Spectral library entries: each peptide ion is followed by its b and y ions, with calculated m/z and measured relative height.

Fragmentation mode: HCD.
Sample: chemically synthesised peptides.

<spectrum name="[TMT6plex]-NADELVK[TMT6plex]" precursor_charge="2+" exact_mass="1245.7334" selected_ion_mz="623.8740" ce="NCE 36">
<mz>344.213 376.276 415.250 475.344 530.277 588.428 659.320 717.471 772.404 832.498 871.472 903.535</mz>
<height>400 999 280 460 979 410 569 779 689 290 639 340</height>
<annotation>"b(1)" "y(1)" "b(2)" "y(2)" "b(3)" "y(3)" "b(4)" "y(4)" "b(5)" "y(5)" "b(6)" "y(6)"</annotation>
</spectrum>

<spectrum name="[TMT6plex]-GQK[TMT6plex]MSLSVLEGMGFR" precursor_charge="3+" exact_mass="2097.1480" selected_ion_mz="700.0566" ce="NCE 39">
<mz>175.119 284.139 287.192 379.209 386.758 415.250 452.278 495.794 552.336 567.271 595.852 645.386 696.313 701.928 766.450 794.960 809.397 842.460 860.481 888.991 908.466 962.525 995.498 1108.582 1195.614 1326.654</mz>
<height>948 89 190 152 164 101 329 531 430 809 999 936 253 557 430 557 392 114 89 126 164 253 266 114 164 89</height>
<annotation>"y(1)" "y(5)^2+" "b(1)" "y(3)" "b(3)^2+" "b(2)" "b(4)^2+" "b(5)^2+" "b(6)^2+" "y(5)" "b(7)^2+" "b(8)^2+" "y(6)" "b(9)^2+" "b(10)^2+" "b(11)^2+" "y(7)" "y(13)^2+" "b(12)^2+" "b(13)^2+" "y(8)" "b(14)^2+" "y(9)" "y(10)" "y(11)" "y(12)"</annotation>
</spectrum>

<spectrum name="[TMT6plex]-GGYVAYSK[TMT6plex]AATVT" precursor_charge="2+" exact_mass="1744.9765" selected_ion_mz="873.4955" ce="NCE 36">
<mz>219.134 287.192 344.213 507.276 606.345 642.871 677.382 678.390 713.908 764.432 813.966 819.514 840.445 906.546 927.477 1069.609 1140.646 1239.715 1459.799</mz>
<height>20 160 200 539 440 579 420 769 849 999 330 80 210 130 100 90 130 40 10</height>
<annotation>"y(2)" "b(1)" "b(2)" "b(3)" "b(4)" "b(8)^2+" "b(5)" "b(9)^2+" "b(10)^2+" "b(11)^2+" "b(12)^2+" "y(6)" "b(6)" "y(7)" "b(7)" "y(8)" "y(9)" "y(10)" "y(12)"</annotation>
</spectrum>

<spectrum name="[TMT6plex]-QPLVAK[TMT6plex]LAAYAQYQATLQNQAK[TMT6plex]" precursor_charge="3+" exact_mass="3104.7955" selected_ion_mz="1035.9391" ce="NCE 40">
<mz>358.229 376.276 447.313 455.282 548.368 568.366 575.371 604.910 640.429 667.434 675.947 689.414 757.479 792.997 817.473 857.027 930.557 1002.588 1031.605 1095.729 1102.642 1208.813 1230.700 1279.850 1350.887 1393.764 1592.859 1713.046</mz>
<height>999 719 390 70 180 220 180 220 320 240 360 350 280 210 270 240 210 90 170 100 150 70 60 90 70 60 40 40</height>
<annotation>"b(1)" "y(1)" "y(2)" "b(2)" "b(6)^2+" "b(3)" "y(3)" "b(7)^2+" "b(8)^2+" "b(4)" "b(9)^2+" "y(4)" "b(10)^2+" "b(11)^2+" "y(5)" "b(12)^2+" "y(6)" "b(14)^2+" "y(7)" "b(6)" "y(8)" "b(7)" "y(9)" "b(8)" "b(9)" "y(10)" "y(12)" "b(12)"</annotation>
</spectrum>

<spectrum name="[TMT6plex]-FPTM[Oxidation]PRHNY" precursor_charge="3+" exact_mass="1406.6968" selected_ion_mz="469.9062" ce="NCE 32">
<mz>182.081 296.124 343.672 377.239 433.183 488.268 556.797 575.339 589.284 613.819 686.337 722.374 833.372</mz>
<height>420 140 50 999 110 789 899 609 100 310 919 130 110</height>
<annotation>"y(1)" "y(2)" "y(5)^2+" "b(1)" "y(3)" "b(6)^2+" "b(7)^2+" "b(3)" "y(4)" "b(8)^2+" "y(5)" "b(4)" "y(6)"</annotation>
</spectrum>

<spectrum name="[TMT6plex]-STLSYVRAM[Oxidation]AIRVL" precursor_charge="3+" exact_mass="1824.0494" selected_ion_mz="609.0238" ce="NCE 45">
<mz>132.102 231.170 317.202 387.271 418.250 500.355 518.803 531.334 554.322 571.393 604.353 618.366 627.839 663.358 781.429 880.498</mz>
<height>140 140 210 120 420 160 190 480 60 400 120 999 40 30 460 210</height>
<annotation>"y(1)" "y(2)" "b(1)" "y(3)" "b(2)" "y(4)" "b(7)^2+" "b(3)" "b(8)^2+" "y(5)" "y(10)^2+" "b(4)" "b(9)^2+" "b(10)^2+" "b(5)" "b(6)"</annotation>
</spectrum>

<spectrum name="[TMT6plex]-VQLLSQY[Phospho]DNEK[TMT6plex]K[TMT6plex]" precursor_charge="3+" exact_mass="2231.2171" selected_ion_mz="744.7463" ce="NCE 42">
<mz>329.239 367.270 376.276 431.792 457.297 488.813 546.327 570.381 683.465 733.534 770.497 775.387 831.929 862.576 888.471 898.556 976.619 1091.646 1141.586 1256.613 1549.766</mz>
<height>739 190 629 100 999 470 50 649 390 100 130 90 30 50 20 80 70 40 20 30 40</height>
<annotation>"b(1)" "y(2)^2+" "y(1)" "y(3)^2+" "b(2)" "y(4)^2+" "y(5)^2+" "b(3)" "b(4)" "y(2)" "b(5)" "y(8)^2+" "y(9)^2+" "y(3)" "y(10)^2+" "b(6)" "y(4)" "y(5)" "b(7)" "b(8)" "y(8)"</annotation>
</spectrum>